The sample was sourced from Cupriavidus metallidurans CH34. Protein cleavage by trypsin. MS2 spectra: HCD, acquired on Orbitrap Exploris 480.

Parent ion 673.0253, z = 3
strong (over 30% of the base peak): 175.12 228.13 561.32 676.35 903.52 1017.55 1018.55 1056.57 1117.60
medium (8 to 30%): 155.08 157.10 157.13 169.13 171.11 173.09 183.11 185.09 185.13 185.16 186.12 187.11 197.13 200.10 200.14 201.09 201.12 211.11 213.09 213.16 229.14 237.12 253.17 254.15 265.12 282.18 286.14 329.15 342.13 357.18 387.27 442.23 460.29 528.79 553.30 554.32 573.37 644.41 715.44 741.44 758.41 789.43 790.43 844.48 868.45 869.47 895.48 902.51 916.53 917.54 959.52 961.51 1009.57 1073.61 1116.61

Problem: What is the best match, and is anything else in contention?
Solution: {"TYLAQVEGVPDEAALATLR": 0.99}

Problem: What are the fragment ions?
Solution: y1 at 175.12, y3-H2O^2 at 186.12, a2 at 237.12, internal GVP at 254.15, b2 at 265.12, internal VEG at 286.14, internal PDE at 342.13, internal QVE at 357.18, y4 at 460.29, y10^2 at 528.79, y5 at 573.37, y6 at 644.41, b6 at 676.35, y7 at 715.44, y8 at 844.48, y17-NH3^2 at 868.45, y9 at 959.52, b9 at 961.51, y10 at 1056.57

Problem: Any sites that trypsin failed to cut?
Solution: None present.

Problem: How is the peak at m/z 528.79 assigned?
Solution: Assignment for m/z 528.79: y10^2, i.e. the last 10 residues (PDEAALATLR), charge 2+.

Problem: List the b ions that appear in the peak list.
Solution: b2, b6 and b9.

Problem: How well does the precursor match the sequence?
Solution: Compared with the calculated m/z (673.0249), the error amounts to +0.6 ppm.